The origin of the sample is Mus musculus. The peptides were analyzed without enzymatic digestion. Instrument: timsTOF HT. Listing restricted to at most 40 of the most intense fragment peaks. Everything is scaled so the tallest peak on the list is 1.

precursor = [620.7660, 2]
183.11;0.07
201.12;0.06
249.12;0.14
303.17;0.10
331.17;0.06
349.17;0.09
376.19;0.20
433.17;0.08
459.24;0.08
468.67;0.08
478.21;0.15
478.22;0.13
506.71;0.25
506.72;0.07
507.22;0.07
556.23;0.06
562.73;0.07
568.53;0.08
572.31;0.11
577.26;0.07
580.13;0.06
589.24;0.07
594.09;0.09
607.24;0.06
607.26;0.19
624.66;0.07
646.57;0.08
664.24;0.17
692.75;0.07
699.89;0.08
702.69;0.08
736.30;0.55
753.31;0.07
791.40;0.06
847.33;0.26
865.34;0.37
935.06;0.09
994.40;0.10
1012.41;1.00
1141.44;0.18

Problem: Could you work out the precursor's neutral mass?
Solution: Result 1239.517 Da; calc: (m/z − 1.00728) × 2.

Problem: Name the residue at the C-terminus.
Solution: Lysine, symbol K.

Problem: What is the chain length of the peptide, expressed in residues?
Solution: Peptide length = 10 residues.

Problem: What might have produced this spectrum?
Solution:
1) VEFEEEESDK (prob. 99%)

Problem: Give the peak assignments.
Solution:
1012.41 → y8
736.30 → y6
865.34 → y7
847.33 → y7-H2O
506.71 → y8++
376.19 → b3
607.26 → y5
1141.44 → y9
478.21 → y4
994.40 → y8-H2O
349.17 → y3
433.17 → y7++
562.73 → y9-NH3++
589.24 → y5-H2O
201.12 → a2
331.17 → y3-H2O

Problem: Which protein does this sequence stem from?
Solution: Methylcrotonoyl-CoA carboxylase subunit alpha, mitochondrial (Mccc1, Q99MR8), residues 708 to 717.